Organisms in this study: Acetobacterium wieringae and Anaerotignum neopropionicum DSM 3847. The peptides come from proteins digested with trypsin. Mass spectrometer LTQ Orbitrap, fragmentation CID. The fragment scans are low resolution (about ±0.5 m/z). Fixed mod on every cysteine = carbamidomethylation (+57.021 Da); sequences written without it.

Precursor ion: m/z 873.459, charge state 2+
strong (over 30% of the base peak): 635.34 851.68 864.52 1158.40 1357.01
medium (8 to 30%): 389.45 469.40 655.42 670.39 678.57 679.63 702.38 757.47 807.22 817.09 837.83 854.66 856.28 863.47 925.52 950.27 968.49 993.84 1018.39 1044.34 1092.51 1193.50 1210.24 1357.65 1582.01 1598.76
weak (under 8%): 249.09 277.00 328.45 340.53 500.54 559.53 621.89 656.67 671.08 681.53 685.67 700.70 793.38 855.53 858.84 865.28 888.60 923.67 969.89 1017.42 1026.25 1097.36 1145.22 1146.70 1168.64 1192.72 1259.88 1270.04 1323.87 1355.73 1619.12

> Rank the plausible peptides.
EFLPNKEADIAELEK
Confidence in the match: confident, 99%

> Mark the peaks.
249.09	a2
277.00	b2
389.45	y3
469.40	b4-H2O
702.38	y6
864.52	p-H2O 2+
888.60	y8
1017.42	y9
1044.34	b9
1357.01	y12
1357.65	b12
1598.76	y14-H2O

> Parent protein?
Iron-only hydrogenase system regulator (LNN31_14310, A0ABY6HBT3, Acetobacterium wieringae), residues 53 to 67; number of other genes with the same peptide: 1.

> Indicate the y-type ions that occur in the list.
y3, y6, y8, y9 and y12.

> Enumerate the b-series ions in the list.
b2, b9 and b12.